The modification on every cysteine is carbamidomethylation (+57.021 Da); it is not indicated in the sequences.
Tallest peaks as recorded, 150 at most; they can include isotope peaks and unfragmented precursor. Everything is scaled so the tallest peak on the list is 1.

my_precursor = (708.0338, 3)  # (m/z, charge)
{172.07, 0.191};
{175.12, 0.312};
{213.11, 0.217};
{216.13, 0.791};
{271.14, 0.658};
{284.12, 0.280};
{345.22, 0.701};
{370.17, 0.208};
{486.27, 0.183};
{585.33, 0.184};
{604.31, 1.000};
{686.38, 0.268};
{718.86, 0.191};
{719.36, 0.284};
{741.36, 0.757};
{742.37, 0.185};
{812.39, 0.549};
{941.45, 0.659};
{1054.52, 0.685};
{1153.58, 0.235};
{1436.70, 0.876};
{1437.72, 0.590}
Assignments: 604.31 [y6+] | 1436.70 [y14+] | 216.13 [b2+] | 741.36 [y7+] | 345.22 [y3+] | 1054.52 [y10+] | 941.45 [y9+] | 271.14 [int(GNV)] | 812.39 [y8+] | 175.12 [y1+] | 719.36 [y14++ isotope] | 284.12 [int(PAD)] | 686.38 [b7+] | 1153.58 [y11+] | 370.17 [b4-NH3+] | 718.86 [y14++] | 172.07 [int(GN)] | 742.37 [y7+ isotope] | 585.33 [b6+] | 486.27 [b5+]
Match: SKGNVVTPADVLEAHGSDAVR
Confidence: confident
PTMs: none | Calculated mass: 2121.0814 Da | Bond coverage: 12 of 20 | Protein: Valine--tRNA ligase (valS, A0AAD3X5E4) | Protein positions: 606-626 | Neutral mass: 2121.080 Da | Order taken from the database: S1-K2, G3-V5, P8-D10, G16-D18, A19-V20

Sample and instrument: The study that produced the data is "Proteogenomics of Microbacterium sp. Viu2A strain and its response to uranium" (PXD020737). The origin of the sample is Microbacterium sp. Sample details: strain: Viu2A. The digest was prepared with trypsin. Data acquired on Q Exactive HF.